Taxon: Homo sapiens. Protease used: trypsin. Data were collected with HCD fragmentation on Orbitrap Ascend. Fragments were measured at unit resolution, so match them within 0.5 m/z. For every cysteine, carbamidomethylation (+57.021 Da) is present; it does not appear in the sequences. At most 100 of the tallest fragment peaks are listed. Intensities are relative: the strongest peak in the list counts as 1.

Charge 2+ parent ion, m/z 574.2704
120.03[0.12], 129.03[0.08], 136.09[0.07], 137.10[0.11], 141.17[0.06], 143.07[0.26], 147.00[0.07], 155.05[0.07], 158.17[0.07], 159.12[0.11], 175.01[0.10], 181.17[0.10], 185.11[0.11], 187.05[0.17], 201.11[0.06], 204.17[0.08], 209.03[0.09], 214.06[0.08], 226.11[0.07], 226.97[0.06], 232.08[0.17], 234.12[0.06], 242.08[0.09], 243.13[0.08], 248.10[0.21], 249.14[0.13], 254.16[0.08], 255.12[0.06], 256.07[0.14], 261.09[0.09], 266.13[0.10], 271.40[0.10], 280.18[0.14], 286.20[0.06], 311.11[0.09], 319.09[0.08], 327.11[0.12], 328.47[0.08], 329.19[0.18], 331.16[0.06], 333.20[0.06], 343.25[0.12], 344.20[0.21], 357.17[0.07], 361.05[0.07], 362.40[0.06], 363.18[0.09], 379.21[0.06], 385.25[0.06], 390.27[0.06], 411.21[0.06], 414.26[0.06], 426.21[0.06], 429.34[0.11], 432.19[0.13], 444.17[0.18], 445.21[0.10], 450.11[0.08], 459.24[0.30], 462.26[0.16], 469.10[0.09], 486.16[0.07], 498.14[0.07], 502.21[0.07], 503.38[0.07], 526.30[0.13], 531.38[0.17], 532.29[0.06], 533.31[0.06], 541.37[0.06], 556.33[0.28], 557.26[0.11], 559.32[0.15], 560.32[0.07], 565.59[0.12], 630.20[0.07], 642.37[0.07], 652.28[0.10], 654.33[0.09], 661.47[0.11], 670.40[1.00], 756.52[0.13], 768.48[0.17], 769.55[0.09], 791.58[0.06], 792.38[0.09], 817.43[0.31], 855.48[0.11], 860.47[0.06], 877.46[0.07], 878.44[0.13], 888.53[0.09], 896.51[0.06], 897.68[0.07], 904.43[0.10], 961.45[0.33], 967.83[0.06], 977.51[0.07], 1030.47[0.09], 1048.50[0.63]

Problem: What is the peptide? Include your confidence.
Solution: VSGSFPEDSSK[+8.0142], firm, 99%

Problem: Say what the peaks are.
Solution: 120.03 immonium F | 137.10 y1-H2O | 155.05 y1 | 159.12 a2 | 187.05 b2 | 226.11 b3-H2O | 242.08 y2 | 329.19 y3 | 331.16 b4 | 426.21 y4-H2O | 444.17 y4 | 652.28 y6-H2O | 670.40 y6 | 817.43 y7 | 878.44 a9 | 904.43 y8 | 961.45 y9 | 1030.47 y10-H2O | 1048.50 y10

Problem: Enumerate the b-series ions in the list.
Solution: b2 and b4.

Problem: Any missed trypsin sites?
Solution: No site was missed.

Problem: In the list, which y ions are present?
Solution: y1, y2, y3, y4, y6, y7, y8, y9 and y10.